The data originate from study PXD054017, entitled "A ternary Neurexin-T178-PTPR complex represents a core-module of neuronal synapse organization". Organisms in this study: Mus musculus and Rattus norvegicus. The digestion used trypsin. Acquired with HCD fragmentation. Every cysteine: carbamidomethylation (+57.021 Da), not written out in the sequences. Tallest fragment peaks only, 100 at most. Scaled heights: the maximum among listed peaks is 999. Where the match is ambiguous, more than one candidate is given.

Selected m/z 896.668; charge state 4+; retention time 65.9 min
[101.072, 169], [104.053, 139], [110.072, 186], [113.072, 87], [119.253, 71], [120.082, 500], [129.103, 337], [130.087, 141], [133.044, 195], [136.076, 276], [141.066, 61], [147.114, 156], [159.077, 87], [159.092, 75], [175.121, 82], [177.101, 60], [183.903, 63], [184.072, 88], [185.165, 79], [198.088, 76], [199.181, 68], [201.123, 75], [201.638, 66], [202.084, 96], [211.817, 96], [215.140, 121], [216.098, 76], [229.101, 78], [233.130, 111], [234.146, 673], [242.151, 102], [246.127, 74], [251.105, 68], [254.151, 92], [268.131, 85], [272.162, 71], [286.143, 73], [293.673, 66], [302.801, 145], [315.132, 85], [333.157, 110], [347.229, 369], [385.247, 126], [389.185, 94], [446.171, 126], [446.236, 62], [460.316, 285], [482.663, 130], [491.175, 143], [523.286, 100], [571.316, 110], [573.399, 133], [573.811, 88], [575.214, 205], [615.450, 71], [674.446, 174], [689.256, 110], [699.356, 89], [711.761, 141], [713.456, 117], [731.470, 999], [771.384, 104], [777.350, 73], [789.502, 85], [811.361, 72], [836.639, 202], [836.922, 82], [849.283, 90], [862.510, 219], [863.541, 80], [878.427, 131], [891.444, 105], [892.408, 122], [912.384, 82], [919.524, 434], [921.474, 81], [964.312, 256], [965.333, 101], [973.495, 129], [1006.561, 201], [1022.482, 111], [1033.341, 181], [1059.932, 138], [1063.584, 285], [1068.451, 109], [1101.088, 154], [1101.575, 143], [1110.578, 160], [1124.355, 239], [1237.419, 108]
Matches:
#1 [Formyl]-KECENCDCLQGFQLTHSLGGGTGSGMGTLLISK | fairly confident, 90%
Modifications: formylation on the N-terminus
Explained intensity: 70%
Cleavages seen: 21 of 32
Protein: Tubulin beta-3 chain (Tubb3, Q9ERD7)
Protein positions: 122-154
Measured neutral mass: 3582.643 Da
Residues the ladder does not order: K1-E2, Q10-G11, F12-S17, L18-T22
Peak annotations: 101.072 (imm Q) | 104.053 (imm M) | 110.072 (imm H) | 120.082 (imm F) | 129.103 (a1) | 130.087 (y1-NH3) | 133.044 (imm C(cam)) | 141.066 (GT-H2O internal) | 147.114 (y1) | 159.077 (GT internal) | 184.072 (GSG-H2O internal) | 198.088 (GGT-H2O internal) | 201.123 (SL internal) | 202.084 (GSG internal) | 215.140 (LT internal) | 216.098 (GGT internal) | 234.146 (y2) | 242.151 (LQ internal) | 254.151 (GTL-H2O internal) | 268.131 (b2-H2O) | 272.162 (GTL internal) | 286.143 (b2) | 333.157 (QGF internal) | 347.229 (y3) | 385.247 (GTLL internal) | 446.171 (b3) | 460.316 (y4) | 482.663 (b7 2+) | 523.286 (y11-H2O 2+) | 573.399 (y5) | 573.811 (y12-H2O 2+) | 575.214 (b4) | 674.446 (y6) | 689.256 (b5) | 711.761 (b11 2+) | 713.456 (y7-H2O) | 731.470 (y7) | 849.283 (b6) | 862.510 (y8) | 892.408 (prec-NH3 4+) | 919.524 (y9) | 964.312 (b7) | 1006.561 (y10) | 1059.932 (b17-NH3 2+) | 1063.584 (y11) | 1068.451 (b17 2+) | 1101.088 (y23-H2O 2+) | 1101.575 (y23-NH3 2+) | 1124.355 (b8) | 1237.419 (b9)